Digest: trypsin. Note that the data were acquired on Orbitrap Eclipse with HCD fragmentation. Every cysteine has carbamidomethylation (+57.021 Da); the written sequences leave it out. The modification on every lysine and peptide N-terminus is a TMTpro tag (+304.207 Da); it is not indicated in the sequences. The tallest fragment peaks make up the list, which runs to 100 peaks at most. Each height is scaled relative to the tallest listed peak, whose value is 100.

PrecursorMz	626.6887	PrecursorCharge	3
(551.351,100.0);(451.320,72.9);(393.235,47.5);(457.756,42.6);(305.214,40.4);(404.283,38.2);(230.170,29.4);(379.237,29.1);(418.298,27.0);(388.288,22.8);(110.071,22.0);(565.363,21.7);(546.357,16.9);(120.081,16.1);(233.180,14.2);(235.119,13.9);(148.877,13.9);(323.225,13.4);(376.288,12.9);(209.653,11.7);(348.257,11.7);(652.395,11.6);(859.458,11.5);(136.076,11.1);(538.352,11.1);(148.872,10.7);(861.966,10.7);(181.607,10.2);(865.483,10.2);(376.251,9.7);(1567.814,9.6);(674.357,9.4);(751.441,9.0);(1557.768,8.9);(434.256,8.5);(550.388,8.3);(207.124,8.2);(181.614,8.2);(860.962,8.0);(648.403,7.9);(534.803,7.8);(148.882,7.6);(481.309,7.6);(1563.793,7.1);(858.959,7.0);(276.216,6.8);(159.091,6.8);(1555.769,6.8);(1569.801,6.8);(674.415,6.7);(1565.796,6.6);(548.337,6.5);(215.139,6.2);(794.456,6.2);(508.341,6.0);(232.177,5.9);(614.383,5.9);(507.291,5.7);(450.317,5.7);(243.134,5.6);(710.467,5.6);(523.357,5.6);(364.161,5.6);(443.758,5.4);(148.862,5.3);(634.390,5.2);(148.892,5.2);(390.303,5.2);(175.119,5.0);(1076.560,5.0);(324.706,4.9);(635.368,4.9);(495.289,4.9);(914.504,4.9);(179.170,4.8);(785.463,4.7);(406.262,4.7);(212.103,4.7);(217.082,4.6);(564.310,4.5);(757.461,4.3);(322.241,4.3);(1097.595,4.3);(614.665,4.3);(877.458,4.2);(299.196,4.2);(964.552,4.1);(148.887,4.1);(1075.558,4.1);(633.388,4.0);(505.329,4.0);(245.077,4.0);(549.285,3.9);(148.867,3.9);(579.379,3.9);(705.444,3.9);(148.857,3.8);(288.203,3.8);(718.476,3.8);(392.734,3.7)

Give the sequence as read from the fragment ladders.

The neutral mass of the precursor (m/z 626.6887, 3+) is 1877.044 Da.

y series, reading in from the C-terminus, initial value water plus a proton (19.018):
y1 451.320: +432.302 = K(+304.21)
y2 565.363: +114.043 = N
y3 751.441: +186.078 = W
y4 865.483: +114.042 = N
y5 964.552: +99.069 = V
How far from the last y ion to MH+? 913.50 = unidentified residues

The b ions, taken from the N-terminus, build up from a proton (1.007):
b1 404.283: +403.276 = V with the terminal +304.21
b2 551.351: +147.068 = F
b3 648.403: +97.052 = P
b4 785.463: +137.060 = H
b5 914.504: +129.041 = E

It matches VFPHEVNWNK, which is 1877.044 Da by calculation.

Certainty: 99%
Labelled peaks:
- 110.071: immonium H
- 120.081: immonium F
- 159.091: immonium W
- 207.124: internal PH-CO
- 235.119: internal PH
- 305.214: cleaved tag
- 364.161: internal PHE
- 376.288: a1
- 393.235: b4^2+
- 404.283: b1
- 451.320: y1
- 457.756: b5^2+
- 507.291: b6^2+
- 523.357: a2
- 548.337: y2-NH3
- 551.351: b2
- 564.310: b7^2+
- 565.363: y2
- 648.403: b3
- 751.441: y3
- 785.463: b4
- 865.483: y4
- 914.504: b5
- 964.552: y5
- 1076.560: y6-NH3